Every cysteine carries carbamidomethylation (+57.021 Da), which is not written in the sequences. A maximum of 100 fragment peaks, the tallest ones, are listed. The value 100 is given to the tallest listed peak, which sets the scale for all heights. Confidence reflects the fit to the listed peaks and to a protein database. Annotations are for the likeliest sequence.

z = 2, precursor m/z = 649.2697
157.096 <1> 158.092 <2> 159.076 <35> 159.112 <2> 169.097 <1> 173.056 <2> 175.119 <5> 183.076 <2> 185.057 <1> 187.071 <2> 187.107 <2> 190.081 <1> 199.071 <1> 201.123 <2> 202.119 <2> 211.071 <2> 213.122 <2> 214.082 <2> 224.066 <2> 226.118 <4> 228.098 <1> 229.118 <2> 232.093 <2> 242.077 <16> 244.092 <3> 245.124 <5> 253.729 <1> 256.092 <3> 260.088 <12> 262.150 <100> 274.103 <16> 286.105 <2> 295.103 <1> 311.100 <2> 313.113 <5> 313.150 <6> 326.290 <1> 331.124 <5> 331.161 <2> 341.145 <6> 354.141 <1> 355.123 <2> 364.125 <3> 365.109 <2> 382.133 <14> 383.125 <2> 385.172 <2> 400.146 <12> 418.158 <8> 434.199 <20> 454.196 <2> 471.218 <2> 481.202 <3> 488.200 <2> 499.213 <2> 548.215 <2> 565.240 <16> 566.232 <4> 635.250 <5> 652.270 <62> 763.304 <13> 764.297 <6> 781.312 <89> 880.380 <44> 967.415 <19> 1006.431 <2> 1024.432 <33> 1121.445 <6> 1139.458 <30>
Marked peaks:
- 175.119: y1
- 262.150: y2
- 434.199: y4
- 565.240: y5
- 652.270: y6
- 781.312: y7
- 880.380: y8
- 967.415: y9
- 1024.432: y10
- 1139.458: y11
- 159.076: b2
- 274.103: b3
- 331.124: b4
- 418.158: b5
- 158.092: y1-NH3
- 245.124: y2-NH3
- 548.215: y5-NH3
- 635.250: y6-NH3
- 763.304: y7-H2O
- 1006.431: y10-H2O
- 1121.445: y11-H2O
- 256.092: b3-H2O
- 313.113: b4-H2O
- 400.146: b5-H2O
- 499.213: b6-H2O
- 159.112: internal SV-CO
- 169.097: internal SV-H2O
- 173.056: internal DG
- 187.071: internal AD
- 187.107: internal SV
- 201.123: internal VE-CO
- 229.118: internal VE
- 242.077: internal DGS-H2O
- 244.092: internal ADG
- 260.088: internal DGS
Top candidate: SADGSVESMGDSR - near certain
Modified residues: none
Precursor mass error: -0.3 ppm
Intensity explained: 87%
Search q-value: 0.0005
Observed mass: 1296.525 Da
Residues the ladder does not order: S1-A2, G10-D11

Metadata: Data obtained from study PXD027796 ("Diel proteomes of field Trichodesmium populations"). Conditions of this sample: organism: Trichodesmium; material: colonies of mixed morphology; setting: open ocean surface, subtropical Atlantic; extract: SDS protein extract, tryptic digest. The digesting enzyme was trypsin. The data come from Q Exactive HF.